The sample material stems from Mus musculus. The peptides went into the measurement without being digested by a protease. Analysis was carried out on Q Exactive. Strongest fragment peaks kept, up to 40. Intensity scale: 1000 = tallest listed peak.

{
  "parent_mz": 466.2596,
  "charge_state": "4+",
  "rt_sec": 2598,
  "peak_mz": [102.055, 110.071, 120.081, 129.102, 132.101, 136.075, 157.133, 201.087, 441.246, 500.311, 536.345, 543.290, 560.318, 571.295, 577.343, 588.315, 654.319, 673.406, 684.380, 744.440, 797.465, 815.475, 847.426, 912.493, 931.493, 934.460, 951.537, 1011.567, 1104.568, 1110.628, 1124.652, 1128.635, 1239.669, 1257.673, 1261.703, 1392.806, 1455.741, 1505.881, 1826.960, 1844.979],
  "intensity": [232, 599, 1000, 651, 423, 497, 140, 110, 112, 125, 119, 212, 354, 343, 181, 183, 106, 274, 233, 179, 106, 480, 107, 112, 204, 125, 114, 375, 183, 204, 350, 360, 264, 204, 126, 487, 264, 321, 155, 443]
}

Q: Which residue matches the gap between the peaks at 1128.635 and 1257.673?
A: The distance between the peaks is 129.038, which fits the residue mass of glutamate (E), 129.043.

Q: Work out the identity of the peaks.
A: 102.055 E immonium, 110.071 H immonium, 120.081 F immonium, 129.102 b2^2, 132.101 y1, 136.075 Y immonium, 201.087 int(EA), 441.246 b4-NH3, 500.311 y9^2, 536.345 y4, 588.315 b5-NH3, 673.406 y5, 744.440 y6, 815.475 y7, 934.460 b8, 1110.628 y10-H2O, 1128.635 y10, 1239.669 y11-H2O, 1257.673 y11

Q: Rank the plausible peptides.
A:
1. KKSNFEEALAAHKYLL, 99%

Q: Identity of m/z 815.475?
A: That peak, m/z 815.475, is y7: the last 7 residues (AAHKYLL), charge 1+.

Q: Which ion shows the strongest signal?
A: m/z 120.081: F immonium, the immonium ion of phenylalanine.